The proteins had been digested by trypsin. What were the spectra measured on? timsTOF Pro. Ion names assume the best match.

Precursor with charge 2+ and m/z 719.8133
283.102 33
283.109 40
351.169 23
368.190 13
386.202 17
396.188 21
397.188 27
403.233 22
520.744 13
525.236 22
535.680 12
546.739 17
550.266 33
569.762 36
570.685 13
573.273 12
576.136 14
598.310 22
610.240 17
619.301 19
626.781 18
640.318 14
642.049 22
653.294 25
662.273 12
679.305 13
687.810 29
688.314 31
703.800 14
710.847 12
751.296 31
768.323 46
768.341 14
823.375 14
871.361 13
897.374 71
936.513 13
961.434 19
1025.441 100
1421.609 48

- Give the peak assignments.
  403.233: y3 +IDR | 550.266: y4 +M(+15.99) | 768.341: y5 +W(+31.99) | 897.374: y6 +E | 1025.441: y7 +Q | 569.762: y8++ +L | 626.781: y9++ +N | 386.202: y3-NH3 | 751.296: y5-NH3 | 961.434: y7-CH4SO | 283.102: b3-H2O | 396.188: b4-H2O | 525.236: b5-NH3 | 653.294: b6-H2O | 871.361: b7-H2O

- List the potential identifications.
  EGNLQEW(+31.99)M(+15.99)IDR
P(correct): 0.90